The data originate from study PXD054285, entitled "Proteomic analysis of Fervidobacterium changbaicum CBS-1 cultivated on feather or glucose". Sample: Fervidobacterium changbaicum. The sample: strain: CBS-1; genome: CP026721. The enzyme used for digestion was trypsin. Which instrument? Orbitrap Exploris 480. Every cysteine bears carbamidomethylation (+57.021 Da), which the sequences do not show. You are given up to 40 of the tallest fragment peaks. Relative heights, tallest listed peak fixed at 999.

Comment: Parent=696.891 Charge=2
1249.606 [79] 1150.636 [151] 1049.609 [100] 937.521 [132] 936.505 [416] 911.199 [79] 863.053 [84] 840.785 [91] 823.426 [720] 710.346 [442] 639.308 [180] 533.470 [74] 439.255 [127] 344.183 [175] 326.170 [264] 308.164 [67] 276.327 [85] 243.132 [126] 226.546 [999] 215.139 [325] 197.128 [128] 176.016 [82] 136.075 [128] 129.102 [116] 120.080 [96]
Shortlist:
1. EITLLIAYEATR | 0.99
Elemental formula: C63H105N15O20
Calculated monoisotopic mass: 1391.7660 Da
Matched intensity: 60%
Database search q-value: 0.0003
Annotation:
* 136.075 = imm Y
* 215.139 = a2
* 243.132 = b2
* 326.170 = b3-H2O
* 344.183 = b3
* 439.255 = b4-H2O
* 639.308 = y5
* 710.346 = y6
* 823.426 = y7
* 936.505 = y8
* 1049.609 = y9
* 1150.636 = y10